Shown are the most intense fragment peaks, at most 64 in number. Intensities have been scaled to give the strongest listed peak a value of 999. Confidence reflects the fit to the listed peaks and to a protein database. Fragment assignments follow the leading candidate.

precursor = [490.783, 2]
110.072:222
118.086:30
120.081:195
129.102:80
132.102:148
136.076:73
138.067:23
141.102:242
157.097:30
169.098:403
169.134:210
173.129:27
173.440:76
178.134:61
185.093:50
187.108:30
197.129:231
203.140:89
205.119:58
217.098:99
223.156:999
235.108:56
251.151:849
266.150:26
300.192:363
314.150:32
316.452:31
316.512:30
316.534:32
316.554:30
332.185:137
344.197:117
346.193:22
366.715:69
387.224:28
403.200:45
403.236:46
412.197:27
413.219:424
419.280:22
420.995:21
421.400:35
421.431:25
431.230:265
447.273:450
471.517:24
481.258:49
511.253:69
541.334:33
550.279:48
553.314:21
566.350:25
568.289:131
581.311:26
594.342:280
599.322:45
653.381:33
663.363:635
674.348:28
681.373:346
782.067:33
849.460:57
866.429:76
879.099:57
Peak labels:
imm(H) 110.07
imm(F) 120.08
y1 132.10
internal PA-28 141.10
internal SP-28 157.10
internal PA 169.10
internal PV-28 169.13
internal SP 185.09
internal PV 197.13
y2 203.14
internal FS-18 217.10
a2 223.16
internal FS 235.11
b2 251.15
y3 300.19
b6-18^2 332.19
internal PVF 344.20
y4 387.22
internal FSPA 403.20
a4 419.28
internal PVFS 431.23
b4 447.27
a5 566.35
b5 594.34
internal PVFSPA 599.32
a6 653.38
b6-18 663.36
b6 681.37
b8 849.46
Peptide: HIPVFSPAL
Estimated confidence: 99%
Close rivals: n/a
Elemental formula: C48H73N11O11 | Monoisotopic mass: 979.5491 Da | Matched intensity: 78% | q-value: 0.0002 | From protein: Deoxyhypusine synthase (DHPS, P49366) | Protein positions: 228-236 | Order taken from the database: H1-I2, P3-V4

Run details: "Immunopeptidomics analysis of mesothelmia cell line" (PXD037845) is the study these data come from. Species: Homo sapiens. The samples were not digested with a protease. Instrument: Orbitrap Fusion.